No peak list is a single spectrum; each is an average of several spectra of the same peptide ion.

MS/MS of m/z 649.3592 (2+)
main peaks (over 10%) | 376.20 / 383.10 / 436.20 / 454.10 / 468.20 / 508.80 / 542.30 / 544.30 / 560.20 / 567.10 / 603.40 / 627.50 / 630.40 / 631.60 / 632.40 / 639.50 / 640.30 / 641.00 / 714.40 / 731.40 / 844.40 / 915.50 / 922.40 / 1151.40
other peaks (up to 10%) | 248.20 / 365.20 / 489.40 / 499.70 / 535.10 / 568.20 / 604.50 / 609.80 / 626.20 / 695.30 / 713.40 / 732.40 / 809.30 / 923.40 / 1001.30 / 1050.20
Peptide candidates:
* Q[-17.0265]VATALQNLQTK (high, 99%)
PTMs: cyclisation to pyroglutamate on Q1 | Elemental formula: C56H96N16O19 | Calculated mass: 1296.7038 Da | Explained intensity: 66% | Bonds covered: 10 of 11 | Protein: Vinculin (Vcl, P85972) | Residues the ladder does not order: Q1-V2
Peak labels:
248.20  y2
376.20  y3
489.40  y4
603.40  y5
731.40  y6
844.40  y7
915.50  y8
508.80  y9(2+)
544.30  y10(2+)
383.10  b4
454.10  b5
567.10  b6
695.30  b7
809.30  b8
922.40  b9
1151.40  b11
713.40  y6-H2O
499.70  y9-H2O(2+)
365.20  b4-H2O
436.20  b5-H2O
640.30  precursor-H2O(2+)
568.20  b6 M+1
604.50  y5 M+1
732.40  y6 M+1
923.40  b9 M+1

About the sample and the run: The sample was obtained from Rattus norvegicus. The technique used to fragment the peptides was CID. Fragment tolerance: 0.5 m/z.